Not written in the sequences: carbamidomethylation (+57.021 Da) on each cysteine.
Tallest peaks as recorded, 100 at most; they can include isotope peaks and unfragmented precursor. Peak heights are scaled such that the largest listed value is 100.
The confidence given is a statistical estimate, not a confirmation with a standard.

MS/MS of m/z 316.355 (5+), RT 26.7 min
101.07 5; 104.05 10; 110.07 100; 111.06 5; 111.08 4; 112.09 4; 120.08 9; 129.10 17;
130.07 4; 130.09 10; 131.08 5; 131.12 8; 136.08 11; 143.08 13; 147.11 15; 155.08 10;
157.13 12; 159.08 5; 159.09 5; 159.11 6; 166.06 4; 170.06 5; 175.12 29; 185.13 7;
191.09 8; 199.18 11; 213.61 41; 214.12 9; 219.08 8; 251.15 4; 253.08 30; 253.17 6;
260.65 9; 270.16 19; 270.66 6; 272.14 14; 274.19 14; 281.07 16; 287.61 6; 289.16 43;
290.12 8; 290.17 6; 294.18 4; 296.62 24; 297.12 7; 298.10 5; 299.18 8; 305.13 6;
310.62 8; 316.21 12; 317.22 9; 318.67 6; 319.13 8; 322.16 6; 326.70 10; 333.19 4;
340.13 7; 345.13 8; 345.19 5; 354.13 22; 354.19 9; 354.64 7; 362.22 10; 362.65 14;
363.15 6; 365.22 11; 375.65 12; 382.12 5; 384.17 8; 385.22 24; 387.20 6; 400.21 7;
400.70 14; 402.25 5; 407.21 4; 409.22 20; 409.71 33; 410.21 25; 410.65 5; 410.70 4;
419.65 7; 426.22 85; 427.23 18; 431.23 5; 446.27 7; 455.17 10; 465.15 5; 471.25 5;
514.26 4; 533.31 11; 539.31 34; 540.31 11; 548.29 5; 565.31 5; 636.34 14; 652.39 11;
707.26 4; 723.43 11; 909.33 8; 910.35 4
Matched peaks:
| m/z | ion |
|---|---|
| 175.12 | y1 |
| 289.16 | y2 |
| 426.22 | y3 |
| 213.61 | y3++ |
| 539.31 | y4 |
| 270.16 | y4++ |
| 652.39 | y5 |
| 326.70 | y5++ |
| 723.43 | y6 |
| 362.22 | y6++ |
| 471.25 | y8++ |
| 298.10 | b2 |
| 319.13 | b5++ |
| 362.65 | b6++ |
| 272.14 | y2-NH3 |
| 157.13 | AL-CO internal |
| 185.13 | AL internal |
| 191.09 | SM-CO internal |
| 219.08 | SM internal |
| 251.15 | IH internal |
| 290.12 | SMA internal |
| 104.05 | Imm-M |
| 110.07 | Imm-H |
| 112.09 | Imm-R-NH3 |
| 111.08 | Imm-H M+1 |
| 214.12 | y3++ M+1 |
| 270.66 | y4++ M+1 |
| 290.17 | y2 M+1 |
| 363.15 | b6++ M+1 |
| 427.23 | y3 M+1 |
| 540.31 | y4 M+1 |
Top hit: CHTTHSMALIHNR, probability 99%
Mods: only the fixed ones
Elemental formula: C64H104N24O19S2
Theoretical neutral mass: 1576.7351 Da
Bonds covered: 9 of 12
Species: Homo sapiens
Measured neutral mass: 1576.739 Da
Residues whose order the peaks leave open: C1-H2, T3-H5

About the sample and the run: Sample species: Homo sapiens. Experimental condition: strain: HMEC; material: cell line. Proteolysis: trypsin. Acquired with HCD fragmentation.